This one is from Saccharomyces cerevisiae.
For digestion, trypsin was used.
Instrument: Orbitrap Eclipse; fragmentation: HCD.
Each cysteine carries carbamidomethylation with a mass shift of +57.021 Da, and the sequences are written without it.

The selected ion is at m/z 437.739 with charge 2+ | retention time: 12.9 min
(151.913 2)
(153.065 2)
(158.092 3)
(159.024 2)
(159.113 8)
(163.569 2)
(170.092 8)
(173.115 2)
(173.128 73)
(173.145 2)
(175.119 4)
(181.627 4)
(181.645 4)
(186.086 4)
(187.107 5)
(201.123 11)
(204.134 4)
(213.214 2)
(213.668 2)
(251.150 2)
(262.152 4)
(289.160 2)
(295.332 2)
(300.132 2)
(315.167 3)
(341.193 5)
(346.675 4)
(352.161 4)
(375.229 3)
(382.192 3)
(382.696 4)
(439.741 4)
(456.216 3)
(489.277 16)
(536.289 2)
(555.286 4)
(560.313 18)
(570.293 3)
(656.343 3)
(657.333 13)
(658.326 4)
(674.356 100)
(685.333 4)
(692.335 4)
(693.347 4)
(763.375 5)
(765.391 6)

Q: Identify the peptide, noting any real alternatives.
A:
1) SINANLSR - very strong

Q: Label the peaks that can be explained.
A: y1-NH3 = 158.092, a2 = 173.128, y1 = 175.119, internal NA = 186.086, b2 = 201.123, y2 = 262.152, internal NAN = 300.132, b3 = 315.167, y4 = 489.277, y5 = 560.313, y6-H2O = 656.343, y6-NH3 = 657.333, y6 = 674.356

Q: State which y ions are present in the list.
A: y1, y2, y4, y5 and y6.

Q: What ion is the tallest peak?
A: The ion at m/z 674.356 is y6, corresponding to the last 6 residues (NANLSR), charge 1+.

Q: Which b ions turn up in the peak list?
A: b2 and b3.

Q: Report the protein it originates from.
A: Protein SSO2 (SSO2, P39926), residues 46 to 53.